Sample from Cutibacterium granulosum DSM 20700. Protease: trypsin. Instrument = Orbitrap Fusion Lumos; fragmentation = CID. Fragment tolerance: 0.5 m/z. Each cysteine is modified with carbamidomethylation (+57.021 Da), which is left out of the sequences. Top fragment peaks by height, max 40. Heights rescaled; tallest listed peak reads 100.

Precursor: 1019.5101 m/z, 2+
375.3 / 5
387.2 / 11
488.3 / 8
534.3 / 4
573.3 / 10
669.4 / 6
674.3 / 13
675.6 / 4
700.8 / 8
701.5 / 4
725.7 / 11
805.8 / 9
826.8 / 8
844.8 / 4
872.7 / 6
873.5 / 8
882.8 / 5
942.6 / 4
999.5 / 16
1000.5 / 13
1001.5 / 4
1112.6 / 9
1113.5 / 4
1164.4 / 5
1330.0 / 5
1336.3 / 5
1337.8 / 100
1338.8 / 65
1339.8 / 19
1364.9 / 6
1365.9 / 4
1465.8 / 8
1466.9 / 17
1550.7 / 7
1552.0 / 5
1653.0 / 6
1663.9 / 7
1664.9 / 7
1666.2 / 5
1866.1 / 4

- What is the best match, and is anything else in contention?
  SWIWQPQLGHMWIAER (0.99)

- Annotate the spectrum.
  375.3 -> y3, 488.3 -> y4, 674.3 -> y5, 805.8 -> y6, 942.6 -> y7, 999.5 -> y8, 1112.6 -> y9, 1337.8 -> y11, 669.4 -> y11 2+, 1465.8 -> y12, 826.8 -> y13 2+, 387.2 -> b3, 573.3 -> b4, 701.5 -> b5, 1364.9 -> b11, 1550.7 -> b12, 1663.9 -> b13, 1113.5 -> y9 M+1, 1338.8 -> y11 M+1, 1365.9 -> b11 M+1, 1664.9 -> b13 M+1